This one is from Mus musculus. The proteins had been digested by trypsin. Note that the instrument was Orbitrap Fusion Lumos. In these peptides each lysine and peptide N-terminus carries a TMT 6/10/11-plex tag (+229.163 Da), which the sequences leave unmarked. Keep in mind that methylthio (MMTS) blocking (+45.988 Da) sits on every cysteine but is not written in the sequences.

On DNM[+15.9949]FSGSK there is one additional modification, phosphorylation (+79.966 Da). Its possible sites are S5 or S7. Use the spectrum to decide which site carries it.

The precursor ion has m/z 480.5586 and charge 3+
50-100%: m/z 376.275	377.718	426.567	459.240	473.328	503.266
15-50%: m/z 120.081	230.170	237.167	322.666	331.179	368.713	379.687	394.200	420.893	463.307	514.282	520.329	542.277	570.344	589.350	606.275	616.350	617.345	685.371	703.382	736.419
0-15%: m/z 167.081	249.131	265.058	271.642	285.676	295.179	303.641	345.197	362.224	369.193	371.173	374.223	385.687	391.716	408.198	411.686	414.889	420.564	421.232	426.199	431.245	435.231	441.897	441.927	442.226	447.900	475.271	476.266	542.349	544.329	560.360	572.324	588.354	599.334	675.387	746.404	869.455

Localization to S5 is in line with y2 at 463.307 and y3 at 520.329; localization to S7 is not. The modification is on S5: DNM[+15.9949]FS[+79.9663]GSK.

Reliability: 0.99
Fragment annotation:
- 120.081: imm. F
- 230.170: cleaved tag
- 295.179: y4-H3PO4(2+)
- 345.197: b1
- 368.713: y5-H3PO4(2+)
- 376.275: y1
- 431.245: a2
- 442.226: y6-H3PO4(2+)
- 447.900: p-H3PO4(3+)
- 459.240: b2
- 463.307: y2
- 520.329: y3
- 542.277: b3-CH4SO
- 589.350: y4-H3PO4
- 606.275: b3
- 736.419: y5-H3PO4